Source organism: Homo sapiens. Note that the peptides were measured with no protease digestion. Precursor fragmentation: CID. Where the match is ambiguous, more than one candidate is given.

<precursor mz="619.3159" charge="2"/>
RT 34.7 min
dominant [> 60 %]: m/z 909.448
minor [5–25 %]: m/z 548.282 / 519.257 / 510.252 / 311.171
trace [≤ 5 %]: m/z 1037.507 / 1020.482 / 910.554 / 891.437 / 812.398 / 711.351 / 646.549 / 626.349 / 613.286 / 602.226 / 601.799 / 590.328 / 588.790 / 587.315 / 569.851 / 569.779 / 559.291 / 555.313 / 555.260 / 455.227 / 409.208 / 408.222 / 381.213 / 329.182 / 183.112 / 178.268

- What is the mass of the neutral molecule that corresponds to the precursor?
  1236.617 Da. Working: subtract the proton mass 1.00728 from the m/z, then multiply by 2.

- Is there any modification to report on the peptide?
  Yes, namely oxidation on M8.

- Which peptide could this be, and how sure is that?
  VTQPTVGM[+15.9949]NFK [confident]

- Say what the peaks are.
  183.112 [b2-H2O+], 311.171 [b3-H2O+], 329.182 [b3+], 408.222 [y3+], 409.208 [b4-NH3+], 455.227 [y8++], 510.252 [b5-NH3+], 519.257 [y9++], 548.282 [y5-CH4SO+], 555.260 [y4+], 569.779 [y10++], 587.315 [precursor-CH4SO++], 626.349 [b6+], 711.351 [y6+], 812.398 [y7+], 891.437 [y8-H2O+], 909.448 [y8+], 1020.482 [y9-NH3+], 1037.507 [y9+]